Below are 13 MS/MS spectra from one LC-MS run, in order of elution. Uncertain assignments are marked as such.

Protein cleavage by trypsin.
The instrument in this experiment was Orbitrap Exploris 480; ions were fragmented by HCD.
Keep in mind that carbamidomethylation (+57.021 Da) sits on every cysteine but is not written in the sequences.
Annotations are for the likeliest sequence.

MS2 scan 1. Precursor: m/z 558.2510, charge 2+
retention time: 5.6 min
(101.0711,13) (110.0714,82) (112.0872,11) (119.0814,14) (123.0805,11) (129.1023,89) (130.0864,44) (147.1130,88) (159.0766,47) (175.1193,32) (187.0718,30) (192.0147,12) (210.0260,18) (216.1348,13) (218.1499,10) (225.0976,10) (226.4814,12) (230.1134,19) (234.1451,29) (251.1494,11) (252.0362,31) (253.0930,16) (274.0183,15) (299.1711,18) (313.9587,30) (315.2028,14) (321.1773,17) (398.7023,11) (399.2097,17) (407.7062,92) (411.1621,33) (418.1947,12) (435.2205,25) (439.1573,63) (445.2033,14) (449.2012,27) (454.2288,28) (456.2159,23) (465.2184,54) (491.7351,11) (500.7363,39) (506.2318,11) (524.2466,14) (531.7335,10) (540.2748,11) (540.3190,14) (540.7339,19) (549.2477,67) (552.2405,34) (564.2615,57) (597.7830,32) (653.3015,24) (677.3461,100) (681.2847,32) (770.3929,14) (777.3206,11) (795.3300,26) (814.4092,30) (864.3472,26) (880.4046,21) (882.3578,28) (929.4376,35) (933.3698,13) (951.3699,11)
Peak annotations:
| m/z | ion |
|---|---|
| 677.3461 | y6 |
| 407.7062 | y7++ |
| 129.1023 | y1-H2O |
| 147.1130 | y1 |
| 110.0714 | imm. H |
| 549.2477 | precursor-H2O++ |
| 439.1573 | b4 |
| 564.2615 | y5 |
| 465.2184 | y8++ |
| 159.0766 | a2 |
| 130.0864 | y1-NH3 |
| 500.7363 | y9++ |
| 929.4376 | y8 |
| 552.2405 | b5 |
| 411.1621 | a4 |
| 681.2847 | b6 |
| 187.0718 | b2 |
| 814.4092 | y7 |
| 234.1451 | y2 |
| 882.3578 | b8 |
| 795.3300 | b7 |
| 864.3472 | b8-H2O |
| 435.2205 | y4 |
| 456.2159 | y8-H2O++ |
| 321.1773 | y3 |
| 253.0930 | int. DH |
| 524.2466 | a5 |
| 216.1348 | y2-H2O |
| 418.1947 | y4-NH3 |
| 398.7023 | y7-H2O++ |
| 491.7351 | y9-H2O++ |
| 777.3206 | b7-H2O |
| 251.1494 | int. HL |
| 225.0976 | int. DH-CO |
Candidate: DADHLENSSK
Match confidence: 0.99
Other contenders: nothing close
Modifications: none | Monoisotopic mass: 1114.4891 Da | Precursor error: -1.5 ppm | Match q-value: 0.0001 | Source protein: NADH-quinone oxidoreductase subunit M (C0Q91_19395, D6B683) | Protein positions: 115-124 | Precursor neutral mass: 1114.487 Da

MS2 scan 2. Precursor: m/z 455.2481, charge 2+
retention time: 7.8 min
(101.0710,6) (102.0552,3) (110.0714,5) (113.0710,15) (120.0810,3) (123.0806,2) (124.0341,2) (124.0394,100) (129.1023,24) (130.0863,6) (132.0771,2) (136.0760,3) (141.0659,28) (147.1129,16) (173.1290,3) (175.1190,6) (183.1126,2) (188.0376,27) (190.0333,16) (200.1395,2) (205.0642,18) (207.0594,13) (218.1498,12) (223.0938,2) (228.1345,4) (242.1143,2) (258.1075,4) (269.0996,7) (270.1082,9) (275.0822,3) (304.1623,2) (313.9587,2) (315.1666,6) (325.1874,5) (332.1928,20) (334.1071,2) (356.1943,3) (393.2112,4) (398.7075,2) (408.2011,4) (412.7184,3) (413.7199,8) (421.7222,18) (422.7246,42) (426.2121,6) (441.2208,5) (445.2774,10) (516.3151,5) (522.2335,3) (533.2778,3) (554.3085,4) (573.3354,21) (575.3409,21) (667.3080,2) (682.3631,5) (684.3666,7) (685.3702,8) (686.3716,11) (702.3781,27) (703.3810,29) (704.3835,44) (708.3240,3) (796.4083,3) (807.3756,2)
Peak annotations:
| m/z | ion |
|---|---|
| 101.0710 | imm. Q |
| 175.1190 | y1 |
| 441.2208 | y3 |
| 682.3631 | y5 |
| 110.0714 | imm. H |
| 228.1345 | b2 |
| 554.3085 | y4 |
| 102.0552 | imm. E |
| 796.4083 | y6 |
| 356.1943 | b3 |
| 398.7075 | y6++ |
| 304.1623 | y2 |
| 200.1395 | a2 |
Candidate: LNQLHER
Match confidence: 0.90
Other contenders: nothing close
Modifications: none | Monoisotopic mass: 908.4828 Da | Precursor error: -1.3 ppm | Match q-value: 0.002 | Precursor neutral mass: 908.482 Da
Looks chimeric with: GM(ox)EGAINAK, charge 2, m/z 453.72; its peaks: y1 147.1129, b2 205.0642, y2 218.1498, y3 332.1928, b3 334.1071, y4 445.2774, y5 516.3151, y6 573.3354, y7 702.3781

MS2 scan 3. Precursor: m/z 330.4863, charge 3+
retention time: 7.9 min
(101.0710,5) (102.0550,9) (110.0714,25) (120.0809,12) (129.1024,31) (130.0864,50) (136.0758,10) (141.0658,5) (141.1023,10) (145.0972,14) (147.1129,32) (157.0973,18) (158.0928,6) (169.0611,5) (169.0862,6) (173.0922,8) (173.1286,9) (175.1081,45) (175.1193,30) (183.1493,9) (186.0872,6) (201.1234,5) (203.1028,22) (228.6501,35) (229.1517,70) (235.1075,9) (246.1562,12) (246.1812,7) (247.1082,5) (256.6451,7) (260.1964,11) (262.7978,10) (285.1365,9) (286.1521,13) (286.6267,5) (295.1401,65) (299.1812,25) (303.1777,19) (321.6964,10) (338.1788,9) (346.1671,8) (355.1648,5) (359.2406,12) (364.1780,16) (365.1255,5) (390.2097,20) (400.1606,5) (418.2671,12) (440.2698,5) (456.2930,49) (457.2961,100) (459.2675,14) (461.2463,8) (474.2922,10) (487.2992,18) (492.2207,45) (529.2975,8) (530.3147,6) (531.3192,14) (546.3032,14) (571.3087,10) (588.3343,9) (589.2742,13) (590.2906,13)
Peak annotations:
| m/z | ion |
|---|---|
| 175.1193 | y1 |
| 110.0714 | imm. H |
| 390.2097 | y3 |
| 303.1777 | y2 |
| 364.1780 | y6++ |
| 590.2906 | y5 |
| 286.1521 | y2-NH3 |
| 120.0809 | imm. F |
| 102.0550 | imm. E |
| 235.1075 | a2 |
| 461.2463 | y4 |
| 158.0928 | y1-NH3 |
| 400.1606 | b3 |
| 101.0710 | imm. Q |
Candidate: DFHEASQR
Match confidence: 0.99
Other contenders: nothing close
Modifications: none | Monoisotopic mass: 988.4363 Da | Precursor error: +0.8 ppm | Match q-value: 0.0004 | Precursor neutral mass: 988.437 Da

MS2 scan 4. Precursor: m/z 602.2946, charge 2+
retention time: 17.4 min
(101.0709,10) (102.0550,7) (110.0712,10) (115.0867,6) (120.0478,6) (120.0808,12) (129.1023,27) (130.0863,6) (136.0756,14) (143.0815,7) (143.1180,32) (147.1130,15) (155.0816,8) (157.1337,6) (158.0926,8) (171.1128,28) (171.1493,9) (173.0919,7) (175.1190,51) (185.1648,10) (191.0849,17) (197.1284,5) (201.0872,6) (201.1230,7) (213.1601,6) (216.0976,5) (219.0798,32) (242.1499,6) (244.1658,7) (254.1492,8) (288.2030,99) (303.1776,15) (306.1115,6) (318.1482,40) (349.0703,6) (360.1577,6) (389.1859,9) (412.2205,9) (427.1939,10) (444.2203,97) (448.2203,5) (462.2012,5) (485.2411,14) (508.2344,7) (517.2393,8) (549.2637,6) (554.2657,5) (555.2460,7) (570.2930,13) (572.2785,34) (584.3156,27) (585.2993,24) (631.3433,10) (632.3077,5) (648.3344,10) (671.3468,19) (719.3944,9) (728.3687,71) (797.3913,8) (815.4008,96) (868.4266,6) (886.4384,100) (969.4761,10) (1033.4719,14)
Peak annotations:
| m/z | ion |
|---|---|
| 886.4384 | y9 |
| 444.2203 | y4 |
| 815.4008 | y8 |
| 728.3687 | y7 |
| 175.1190 | y1 |
| 318.1482 | b3 |
| 572.2785 | y5 |
| 143.1180 | a2 |
| 219.0798 | int. M(ox)A |
| 171.1128 | b2 |
| 671.3468 | y6 |
| 191.0849 | int. M(ox)A-CO |
| 485.2411 | y10-CH4SO++ |
| 1033.4719 | y10 |
| 570.2930 | precursor-CH4SO++ |
| 101.0709 | imm. Q |
| 969.4761 | y10-CH4SO |
| 427.1939 | y4-NH3 |
| 389.1859 | b4 |
| 412.2205 | b5-CH4SO |
| 254.1492 | b3-CH4SO |
| 158.0926 | y1-NH3 |
| 797.3913 | y8-H2O |
| 517.2393 | y10++ |
| 155.0816 | int. PG |
| 508.2344 | y10-H2O++ |
| 306.1115 | int. M(ox)AS |
| 868.4266 | y9-H2O |
| 554.2657 | y5-H2O |
| 216.0976 | int. ASG |
| 632.3077 | b7 |
Candidate: GLM(ox)ASGVQPGDR
Match confidence: 0.99
Other contenders: nothing close
Modifications: oxidation on M3 | Monoisotopic mass: 1202.5714 Da | Precursor error: +2.7 ppm | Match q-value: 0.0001 | Precursor neutral mass: 1202.575 Da

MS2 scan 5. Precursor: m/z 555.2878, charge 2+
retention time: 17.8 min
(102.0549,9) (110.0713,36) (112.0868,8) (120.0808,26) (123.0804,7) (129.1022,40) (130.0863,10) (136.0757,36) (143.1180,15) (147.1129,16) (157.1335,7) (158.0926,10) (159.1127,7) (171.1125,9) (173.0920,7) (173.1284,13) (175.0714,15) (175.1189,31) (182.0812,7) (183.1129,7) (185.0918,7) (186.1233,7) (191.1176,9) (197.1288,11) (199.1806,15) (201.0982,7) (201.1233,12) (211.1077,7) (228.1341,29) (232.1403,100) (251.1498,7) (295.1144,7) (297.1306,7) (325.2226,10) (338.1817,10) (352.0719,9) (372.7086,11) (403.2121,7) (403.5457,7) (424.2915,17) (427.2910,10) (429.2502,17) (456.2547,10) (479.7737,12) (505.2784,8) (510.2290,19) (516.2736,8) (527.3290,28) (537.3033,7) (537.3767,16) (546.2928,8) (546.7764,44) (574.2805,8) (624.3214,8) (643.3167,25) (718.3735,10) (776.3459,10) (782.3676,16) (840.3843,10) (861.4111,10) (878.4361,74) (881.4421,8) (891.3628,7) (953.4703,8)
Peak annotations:
| m/z | ion |
|---|---|
| 232.1403 | y2 |
| 878.4361 | b8 |
| 546.7764 | precursor-NH3++ |
| 136.0757 | imm. Y |
| 175.1189 | y1 |
| 861.4111 | b8-NH3 |
| 158.0926 | y1-NH3 |
| 840.3843 | y8 |
| 953.4703 | y9 |
| 112.0868 | imm. R-NH3 |
Candidate: RLSYSVGDGR
Match confidence: 0.90
Other contenders: nothing close
Modifications: none | Monoisotopic mass: 1108.5625 Da | Precursor error: -1.3 ppm | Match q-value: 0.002 | Source protein: Cyclic nucleotide-binding domain-containing protein (C0Q91_08775, A0A126Y1U2) | Protein positions: 63-72 | Precursor neutral mass: 1108.561 Da

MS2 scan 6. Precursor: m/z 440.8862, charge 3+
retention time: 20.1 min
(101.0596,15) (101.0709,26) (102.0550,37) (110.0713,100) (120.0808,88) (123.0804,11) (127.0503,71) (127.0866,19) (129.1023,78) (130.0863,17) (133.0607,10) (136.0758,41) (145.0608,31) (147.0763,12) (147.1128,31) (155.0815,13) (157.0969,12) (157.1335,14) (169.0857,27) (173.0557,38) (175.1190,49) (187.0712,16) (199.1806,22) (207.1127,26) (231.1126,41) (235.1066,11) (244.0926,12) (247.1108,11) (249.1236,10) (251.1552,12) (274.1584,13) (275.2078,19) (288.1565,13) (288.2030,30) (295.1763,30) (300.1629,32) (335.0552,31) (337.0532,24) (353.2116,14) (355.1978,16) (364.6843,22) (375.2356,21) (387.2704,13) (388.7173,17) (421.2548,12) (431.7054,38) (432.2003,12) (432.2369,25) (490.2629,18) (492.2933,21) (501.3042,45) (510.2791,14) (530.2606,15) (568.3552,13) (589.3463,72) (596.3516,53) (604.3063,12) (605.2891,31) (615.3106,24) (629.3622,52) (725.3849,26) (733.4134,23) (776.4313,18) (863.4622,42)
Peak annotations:
| m/z | ion |
|---|---|
| 120.0808 | imm. F |
| 129.1023 | y1-H2O |
| 629.3622 | y6 |
| 501.3042 | y4 |
| 863.4622 | y8 |
| 173.0557 | b2 |
| 102.0550 | imm. E |
| 145.0608 | a2 |
| 147.1128 | y1 |
| 432.2369 | y8++ |
| 275.2078 | y2 |
| 776.4313 | y7 |
| 388.7173 | y7++ |
| 130.0863 | y1-NH3 |
| 355.1978 | int. PEK |
| 510.2791 | y10++ |
| 251.1552 | y4++ |
Candidate: GDEGVSFGAPEKK
Match confidence: 0.99
Other contenders: nothing close
Modifications: none | Monoisotopic mass: 1319.6357 Da | Precursor error: +0.8 ppm | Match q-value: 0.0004 | Precursor neutral mass: 1319.637 Da

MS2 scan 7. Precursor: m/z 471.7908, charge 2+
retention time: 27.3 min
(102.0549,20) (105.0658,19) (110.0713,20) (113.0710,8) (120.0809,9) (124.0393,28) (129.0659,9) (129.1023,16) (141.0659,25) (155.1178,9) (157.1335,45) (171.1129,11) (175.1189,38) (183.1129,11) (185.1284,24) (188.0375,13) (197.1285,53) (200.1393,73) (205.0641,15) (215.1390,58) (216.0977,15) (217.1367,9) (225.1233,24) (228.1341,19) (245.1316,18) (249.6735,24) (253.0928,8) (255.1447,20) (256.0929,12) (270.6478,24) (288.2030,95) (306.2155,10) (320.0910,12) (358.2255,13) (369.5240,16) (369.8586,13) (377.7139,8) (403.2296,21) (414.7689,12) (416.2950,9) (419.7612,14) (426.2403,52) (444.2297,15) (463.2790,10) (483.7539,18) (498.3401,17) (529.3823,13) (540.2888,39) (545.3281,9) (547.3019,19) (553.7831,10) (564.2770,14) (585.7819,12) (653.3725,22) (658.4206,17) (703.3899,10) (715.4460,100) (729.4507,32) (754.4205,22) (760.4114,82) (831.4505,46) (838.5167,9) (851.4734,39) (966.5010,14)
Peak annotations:
| m/z | ion |
|---|---|
| 715.4460 | y6 |
| 200.1393 | a2 |
| 175.1189 | y1 |
| 102.0549 | imm. E |
| 228.1341 | b2 |
| 658.4206 | y5 |
| 529.3823 | y4 |
| 358.2255 | y6++ |
| 414.7689 | y7++ |
| 463.2790 | precursor-NH3++ |
| 416.2950 | y3 |
Candidate: NLGEILKR
Match confidence: 0.98
Other contenders: nothing close
Modifications: none | Monoisotopic mass: 941.5658 Da | Precursor error: +1.3 ppm | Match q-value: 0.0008 | Source protein: Oxidoreductase (C0Q91_19500, D6B5E0) | Protein positions: 603-610 | Precursor neutral mass: 941.567 Da
Looks chimeric with: ELGM(ox)DPTIHDIR, charge 3, m/z 471.57; its peaks: y2 288.2030, y3 403.2296, y4 540.2888, y5 653.3725, y6 754.4205, y7 851.4734, y8 966.5010

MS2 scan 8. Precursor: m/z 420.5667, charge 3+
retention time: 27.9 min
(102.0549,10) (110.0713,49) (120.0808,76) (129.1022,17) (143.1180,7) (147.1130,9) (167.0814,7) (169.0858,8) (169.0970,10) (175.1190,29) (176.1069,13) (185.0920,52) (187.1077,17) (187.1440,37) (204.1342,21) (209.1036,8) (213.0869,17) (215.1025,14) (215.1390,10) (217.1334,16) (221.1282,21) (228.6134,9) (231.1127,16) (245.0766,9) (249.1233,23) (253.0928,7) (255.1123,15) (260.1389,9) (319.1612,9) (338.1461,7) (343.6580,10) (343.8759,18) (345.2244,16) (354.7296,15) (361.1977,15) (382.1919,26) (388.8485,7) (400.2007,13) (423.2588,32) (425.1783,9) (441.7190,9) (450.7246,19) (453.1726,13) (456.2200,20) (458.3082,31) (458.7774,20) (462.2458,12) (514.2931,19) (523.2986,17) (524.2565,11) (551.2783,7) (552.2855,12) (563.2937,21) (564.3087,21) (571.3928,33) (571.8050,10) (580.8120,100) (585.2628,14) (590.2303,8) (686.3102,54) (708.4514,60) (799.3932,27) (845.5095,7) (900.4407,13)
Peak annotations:
| m/z | ion |
|---|---|
| 580.8120 | y10++ |
| 708.4514 | y6 |
| 110.0713 | imm. H |
| 571.3928 | y5 |
| 423.2588 | y7++ |
| 458.3082 | y4 |
| 175.1190 | y1 |
| 458.7774 | y8++ |
| 514.2931 | y9-H2O++ |
| 523.2986 | y9++ |
| 187.1077 | a2 |
| 345.2244 | y3 |
| 354.7296 | y6++ |
| 215.1025 | b2 |
| 453.1726 | int. DEAH |
| 571.8050 | y10-H2O++ |
| 102.0549 | imm. E |
| 845.5095 | y7 |
| 338.1461 | int. EAH |
Candidate: VDEAHHILGLR
Match confidence: 0.99
Other contenders: nothing close
Modifications: none | Monoisotopic mass: 1258.6782 Da | Precursor error: +0.0 ppm | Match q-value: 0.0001 | Precursor neutral mass: 1258.678 Da
Looks chimeric with: DPFTLTEHDGK, charge 3, m/z 420.53; its peaks: y1 147.1130, y2 204.1342, b2 213.0869, y3 319.1612, y4 456.2200, y5 585.2628, y6 686.3102, y7 799.3932, y8 900.4407

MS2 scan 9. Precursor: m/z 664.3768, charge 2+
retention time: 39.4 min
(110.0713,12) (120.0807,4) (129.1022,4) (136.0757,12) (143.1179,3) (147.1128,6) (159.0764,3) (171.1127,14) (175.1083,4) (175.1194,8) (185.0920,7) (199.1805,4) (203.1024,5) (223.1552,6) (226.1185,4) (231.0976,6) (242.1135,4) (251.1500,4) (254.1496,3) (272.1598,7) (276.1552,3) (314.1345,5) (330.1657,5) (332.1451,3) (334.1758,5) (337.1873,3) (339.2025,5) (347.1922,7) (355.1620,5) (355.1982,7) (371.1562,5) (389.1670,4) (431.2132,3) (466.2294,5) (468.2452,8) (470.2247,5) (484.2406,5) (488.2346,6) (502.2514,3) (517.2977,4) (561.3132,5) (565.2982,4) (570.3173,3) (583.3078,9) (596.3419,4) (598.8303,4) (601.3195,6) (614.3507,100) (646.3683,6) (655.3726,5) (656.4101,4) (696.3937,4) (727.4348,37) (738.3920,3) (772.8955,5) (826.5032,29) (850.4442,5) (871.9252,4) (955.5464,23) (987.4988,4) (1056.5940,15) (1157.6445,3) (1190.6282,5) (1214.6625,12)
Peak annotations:
| m/z | ion |
|---|---|
| 614.3507 | y6 |
| 727.4348 | y7 |
| 826.5032 | y8 |
| 955.5464 | y9 |
| 1056.5940 | y10 |
| 171.1127 | b2 |
| 1214.6625 | y12 |
| 583.3078 | b6-H2O |
| 468.2452 | int. PGLAE |
| 347.1922 | y3 |
| 272.1598 | b3 |
| 185.0920 | int. TT-H2O |
| 355.1982 | b4-H2O |
| 231.0976 | int. TE |
| 601.3195 | b6 |
| 147.1128 | y1 |
| 203.1024 | int. TT |
| 655.3726 | precursor-H2O++ |
| 330.1657 | y3-NH3 |
| 314.1345 | int. TTE-H2O |
| 339.2025 | int. PGLA |
| 484.2406 | b5-H2O |
| 389.1670 | int. GTTE |
| 596.3419 | y6-H2O |
| 517.2977 | y5 |
| 598.8303 | y12-H2O++ |
| 129.1022 | y1-H2O |
| 696.3937 | b7-H2O |
| 175.1083 | int. TT-CO |
| 570.3173 | y11-H2O++ |
| 254.1496 | b3-H2O |
| 502.2514 | b5 |
| 159.0764 | int. GT |
| 143.1179 | a2 |
| 431.2132 | int. TTEV |
| 1157.6445 | y11 |
| 276.1552 | y2 |
| 332.1451 | int. TTE |
Candidate: IGTTEVIPGLAEK
Match confidence: 0.99
Other contenders: nothing close
Modifications: none | Monoisotopic mass: 1326.7395 Da | Precursor error: -0.3 ppm | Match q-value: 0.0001 | Precursor neutral mass: 1326.739 Da

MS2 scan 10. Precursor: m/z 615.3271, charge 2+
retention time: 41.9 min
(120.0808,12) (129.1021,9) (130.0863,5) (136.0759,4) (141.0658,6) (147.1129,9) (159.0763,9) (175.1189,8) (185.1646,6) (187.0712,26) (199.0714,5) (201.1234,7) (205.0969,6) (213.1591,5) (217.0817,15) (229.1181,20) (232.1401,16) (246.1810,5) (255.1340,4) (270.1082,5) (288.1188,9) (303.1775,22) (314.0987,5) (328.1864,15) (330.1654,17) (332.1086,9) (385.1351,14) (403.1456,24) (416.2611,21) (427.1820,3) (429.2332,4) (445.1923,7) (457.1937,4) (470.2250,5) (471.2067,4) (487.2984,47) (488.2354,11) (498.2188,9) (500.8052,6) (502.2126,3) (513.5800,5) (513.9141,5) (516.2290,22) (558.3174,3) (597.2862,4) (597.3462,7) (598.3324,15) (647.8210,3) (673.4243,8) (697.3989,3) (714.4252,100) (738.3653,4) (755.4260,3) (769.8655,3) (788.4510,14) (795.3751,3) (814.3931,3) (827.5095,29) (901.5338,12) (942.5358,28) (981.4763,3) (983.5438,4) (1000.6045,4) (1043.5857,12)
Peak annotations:
| m/z | ion |
|---|---|
| 714.4252 | y7 |
| 487.2984 | y5 |
| 827.5095 | y8 |
| 942.5358 | y9 |
| 187.0712 | b2 |
| 403.1456 | b4 |
| 303.1775 | y3 |
| 516.2290 | b5 |
| 416.2611 | y4 |
| 229.1181 | int. DL |
| 330.1654 | int. TDL |
| 232.1401 | y2 |
| 217.0817 | int. DT |
| 328.1864 | int. DLV |
| 598.3324 | y6-NH3 |
| 385.1351 | b4-H2O |
| 1043.5857 | y10 |
| 488.2354 | a5 |
| 159.0763 | a2 |
| 498.2188 | b5-H2O |
| 332.1086 | int. DTD |
| 288.1188 | b3 |
| 175.1189 | y1 |
| 445.1923 | int. DTDL |
| 201.1234 | int. DL-CO |
| 185.1646 | int. LV-CO |
| 270.1082 | b3-H2O |
| 314.0987 | int. DTD-H2O |
| 213.1591 | int. LV |
| 199.0714 | int. DT-H2O |
| 597.2862 | b6-H2O |
| 429.2332 | int. TDLV |
| 814.3931 | b8 |
| 697.3989 | y7-NH3 |
Candidate: ADTDLVQALAGR
Match confidence: 0.99
Other contenders: nothing close
Modifications: none | Monoisotopic mass: 1228.6412 Da | Precursor error: -1.2 ppm | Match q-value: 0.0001 | Source protein: NADPH-dependent F420 reductase (npdG, D6AY27) | Protein positions: 184-195 | Precursor neutral mass: 1228.640 Da

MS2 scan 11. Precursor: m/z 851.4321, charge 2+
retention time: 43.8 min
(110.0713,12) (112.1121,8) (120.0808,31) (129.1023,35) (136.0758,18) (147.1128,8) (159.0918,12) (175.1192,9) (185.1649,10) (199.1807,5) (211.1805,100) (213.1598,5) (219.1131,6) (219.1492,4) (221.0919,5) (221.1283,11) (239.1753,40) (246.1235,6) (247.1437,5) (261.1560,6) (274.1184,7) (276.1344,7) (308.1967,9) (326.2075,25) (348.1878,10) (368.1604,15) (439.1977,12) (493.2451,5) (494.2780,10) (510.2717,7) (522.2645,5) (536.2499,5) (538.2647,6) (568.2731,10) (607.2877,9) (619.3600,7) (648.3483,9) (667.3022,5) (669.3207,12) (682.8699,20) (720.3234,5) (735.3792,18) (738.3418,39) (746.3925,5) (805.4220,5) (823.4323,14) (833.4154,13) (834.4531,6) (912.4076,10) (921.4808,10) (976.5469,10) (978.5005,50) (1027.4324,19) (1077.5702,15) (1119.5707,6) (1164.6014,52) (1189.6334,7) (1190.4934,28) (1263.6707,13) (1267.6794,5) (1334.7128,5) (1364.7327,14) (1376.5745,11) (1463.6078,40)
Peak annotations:
| m/z | ion |
|---|---|
| 1164.6014 | y12 |
| 978.5005 | y10 |
| 120.0808 | imm. F |
| 136.0758 | imm. Y |
| 735.3792 | y7 |
| 368.1604 | b3 |
| 1077.5702 | y11 |
| 1263.6707 | y13 |
| 439.1977 | b4 |
| 921.4808 | y9 |
| 648.3483 | y6 |
| 607.2877 | b6-H2O |
| 175.1192 | y1 |
| 276.1344 | int. GFA |
| 510.2717 | a5 |
| 538.2647 | b5 |
| 834.4531 | y8 |
| 1334.7128 | y14 |
| 221.0919 | b2 |
Candidate: YGFAVSVGSVSPYGGVR
Match confidence: 0.99
Other contenders: nothing close
Modifications: none | Monoisotopic mass: 1700.8522 Da | Precursor error: -1.5 ppm | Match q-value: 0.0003 | Precursor neutral mass: 1700.850 Da

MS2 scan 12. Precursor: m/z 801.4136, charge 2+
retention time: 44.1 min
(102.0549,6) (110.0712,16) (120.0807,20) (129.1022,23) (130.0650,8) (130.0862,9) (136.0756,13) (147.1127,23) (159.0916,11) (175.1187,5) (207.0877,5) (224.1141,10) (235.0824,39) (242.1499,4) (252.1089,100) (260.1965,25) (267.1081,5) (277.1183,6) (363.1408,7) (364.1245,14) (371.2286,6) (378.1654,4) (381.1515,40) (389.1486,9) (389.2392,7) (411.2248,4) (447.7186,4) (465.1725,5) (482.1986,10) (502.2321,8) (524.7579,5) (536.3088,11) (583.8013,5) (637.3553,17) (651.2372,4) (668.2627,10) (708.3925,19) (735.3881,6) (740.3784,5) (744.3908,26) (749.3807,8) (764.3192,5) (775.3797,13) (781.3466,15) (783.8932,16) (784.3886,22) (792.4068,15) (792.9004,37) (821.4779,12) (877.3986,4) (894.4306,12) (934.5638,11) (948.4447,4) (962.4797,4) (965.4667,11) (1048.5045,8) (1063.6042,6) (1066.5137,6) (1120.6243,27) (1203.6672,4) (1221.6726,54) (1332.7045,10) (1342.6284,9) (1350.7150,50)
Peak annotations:
| m/z | ion |
|---|---|
| 252.1089 | b2 |
| 1221.6726 | y11 |
| 1350.7150 | y12 |
| 381.1515 | b3 |
| 235.0824 | b2-NH3 |
| 792.9004 | precursor-NH3++ |
| 1120.6243 | y10 |
| 744.3908 | y13++ |
| 260.1965 | y2 |
| 147.1127 | y1 |
| 129.1022 | y1-H2O |
| 120.0807 | imm. F |
| 708.3925 | y6 |
| 637.3553 | y5 |
| 110.0712 | imm. H |
| 792.4068 | precursor-H2O++ |
| 781.3466 | b7 |
| 364.1245 | b3-NH3 |
| 894.4306 | b8 |
| 821.4779 | y7 |
| 965.4667 | b9 |
| 536.3088 | y4 |
| 934.5638 | y8 |
| 224.1141 | a2 |
| 482.1986 | b4 |
| 668.2627 | b6 |
| 1332.7045 | y12-H2O |
| 130.0862 | y1-NH3 |
| 1342.6284 | b12 |
| 1048.5045 | b10-H2O |
| 389.2392 | y3 |
| 363.1408 | b3-H2O |
| 277.1183 | int. FE |
| 1066.5137 | b10 |
| 1063.6042 | y9 |
| 102.0549 | imm. E |
| 371.2286 | y3-H2O |
| 735.3881 | y13-H2O++ |
| 465.1725 | b4-NH3 |
| 524.7579 | b10-H2O++ |
| 267.1081 | int. HE |
| 764.3192 | b7-NH3 |
| 651.2372 | b6-NH3 |
| 378.1654 | int. TFE |
| 447.7186 | b8++ |
| 877.3986 | b8-NH3 |
| 1203.6672 | y11-H2O |
| 948.4447 | b9-NH3 |
Candidate: NHETGELLATFELK
Match confidence: 0.99
Other contenders: nothing close
Modifications: none | Monoisotopic mass: 1600.8097 Da | Precursor error: +1.8 ppm | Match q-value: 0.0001 | Precursor neutral mass: 1600.813 Da

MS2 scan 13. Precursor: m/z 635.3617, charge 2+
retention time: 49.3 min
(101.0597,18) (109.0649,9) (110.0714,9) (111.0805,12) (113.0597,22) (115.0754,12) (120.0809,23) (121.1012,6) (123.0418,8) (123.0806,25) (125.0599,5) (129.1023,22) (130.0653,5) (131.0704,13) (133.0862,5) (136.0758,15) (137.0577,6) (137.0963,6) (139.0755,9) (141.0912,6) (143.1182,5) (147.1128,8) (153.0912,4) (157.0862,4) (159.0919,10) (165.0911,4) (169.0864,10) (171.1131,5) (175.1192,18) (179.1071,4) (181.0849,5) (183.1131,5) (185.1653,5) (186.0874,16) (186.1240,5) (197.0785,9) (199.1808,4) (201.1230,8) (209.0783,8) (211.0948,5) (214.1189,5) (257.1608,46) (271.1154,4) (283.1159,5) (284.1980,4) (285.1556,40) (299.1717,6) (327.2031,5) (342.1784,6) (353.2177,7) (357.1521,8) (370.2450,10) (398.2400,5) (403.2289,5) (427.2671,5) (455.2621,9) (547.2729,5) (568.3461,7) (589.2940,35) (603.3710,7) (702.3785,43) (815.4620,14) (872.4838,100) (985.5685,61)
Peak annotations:
| m/z | ion |
|---|---|
| 872.4838 | y8 |
| 985.5685 | y9 |
| 257.1608 | a4 |
| 702.3785 | y6 |
| 285.1556 | b4 |
| 589.2940 | y5 |
| 175.1192 | y1 |
| 186.0874 | b3 |
| 815.4620 | y7 |
| 370.2450 | a5 |
| 455.2621 | b6 |
| 568.3461 | b7 |
| 143.1182 | int. IG-CO |
| 398.2400 | b5 |
| 403.2289 | y3 |
| 171.1131 | int. IG |
| 327.2031 | int. GGVI |
| 214.1189 | int. GGV |
| 427.2671 | a6 |
| 284.1980 | int. IGI |
Candidate: AGGVIGILGELDR
Match confidence: 0.50
Other contenders: AGGVLGILGELDR (0.50)
Precursor neutral mass: 1268.709 Da